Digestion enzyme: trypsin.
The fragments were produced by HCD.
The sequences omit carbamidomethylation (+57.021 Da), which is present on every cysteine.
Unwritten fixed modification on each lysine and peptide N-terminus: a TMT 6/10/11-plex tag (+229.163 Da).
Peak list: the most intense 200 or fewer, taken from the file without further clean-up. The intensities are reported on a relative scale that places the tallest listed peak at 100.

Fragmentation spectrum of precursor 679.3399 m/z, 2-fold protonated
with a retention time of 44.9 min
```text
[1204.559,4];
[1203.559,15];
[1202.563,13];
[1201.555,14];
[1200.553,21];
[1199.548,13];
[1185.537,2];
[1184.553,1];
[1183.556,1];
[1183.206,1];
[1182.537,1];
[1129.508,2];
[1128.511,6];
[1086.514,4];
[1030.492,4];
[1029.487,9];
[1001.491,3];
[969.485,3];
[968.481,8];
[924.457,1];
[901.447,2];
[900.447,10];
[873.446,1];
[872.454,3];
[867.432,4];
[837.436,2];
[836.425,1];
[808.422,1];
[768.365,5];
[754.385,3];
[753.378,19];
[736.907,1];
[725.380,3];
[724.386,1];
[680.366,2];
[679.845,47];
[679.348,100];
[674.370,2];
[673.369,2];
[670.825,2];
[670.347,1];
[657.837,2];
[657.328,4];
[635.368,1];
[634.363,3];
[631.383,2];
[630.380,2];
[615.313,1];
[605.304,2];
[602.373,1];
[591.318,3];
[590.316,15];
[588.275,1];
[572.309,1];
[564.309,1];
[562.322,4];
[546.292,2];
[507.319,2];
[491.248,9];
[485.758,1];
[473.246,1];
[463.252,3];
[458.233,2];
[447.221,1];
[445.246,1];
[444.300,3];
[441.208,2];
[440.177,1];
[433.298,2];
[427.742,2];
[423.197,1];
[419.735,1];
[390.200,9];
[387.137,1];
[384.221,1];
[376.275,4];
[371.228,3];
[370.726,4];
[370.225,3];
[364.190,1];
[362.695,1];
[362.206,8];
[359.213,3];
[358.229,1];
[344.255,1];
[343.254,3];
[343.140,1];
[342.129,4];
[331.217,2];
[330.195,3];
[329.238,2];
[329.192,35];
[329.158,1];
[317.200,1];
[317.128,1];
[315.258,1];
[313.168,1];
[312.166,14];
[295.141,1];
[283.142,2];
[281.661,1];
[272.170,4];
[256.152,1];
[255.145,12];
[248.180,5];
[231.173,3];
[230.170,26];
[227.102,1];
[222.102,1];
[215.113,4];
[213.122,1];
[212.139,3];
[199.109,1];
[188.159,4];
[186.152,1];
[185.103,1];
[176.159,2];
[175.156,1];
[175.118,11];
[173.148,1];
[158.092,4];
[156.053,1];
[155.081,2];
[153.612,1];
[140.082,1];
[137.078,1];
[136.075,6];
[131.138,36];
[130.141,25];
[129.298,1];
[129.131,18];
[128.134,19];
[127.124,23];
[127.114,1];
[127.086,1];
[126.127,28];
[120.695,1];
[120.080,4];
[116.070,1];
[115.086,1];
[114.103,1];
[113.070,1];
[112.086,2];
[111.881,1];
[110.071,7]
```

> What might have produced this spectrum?
CTVYFEGPR - firm, 99%

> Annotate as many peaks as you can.
imm R-NH3	112.086
imm F	120.080
tag reporter	126.127
GP-CO internal	127.086
tag reporter	127.124
tag reporter	128.134
tag reporter	129.131
tag reporter	130.141
tag reporter	131.138
imm Y	136.075
imm Y isotope	137.078
GP internal	155.081
y1-NH3	158.092
y1	175.118
whole tag	230.170
whole tag isotope	231.173
y2-NH3	255.145
y2	272.170
y3-NH3	312.166
y3-NH3 isotope	313.168
y3	329.192
y3 isotope	330.195
a1	362.206
b1	390.200
YFE internal	440.177
y4-NH3	441.208
y4	458.233
a2	463.252
b2	491.248
a3	562.322
b3-H2O	572.309
y5-NH3	588.275
b3	590.316
b3 isotope	591.318
y5	605.304
precursor-NH3²⁺	670.825
a4	725.380
b4	753.378
b4 isotope	754.385
y6	768.365
y7	867.432
a5	872.454
b5	900.447
b5 isotope	901.447
y8	968.481
y8 isotope	969.485
a6	1001.491
b6	1029.487
b6 isotope	1030.492
b7	1086.514
b8	1183.556
b8 isotope	1184.553

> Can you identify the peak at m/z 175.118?
For m/z 175.118, the assignment is y1: the last residue (R), charge 1+.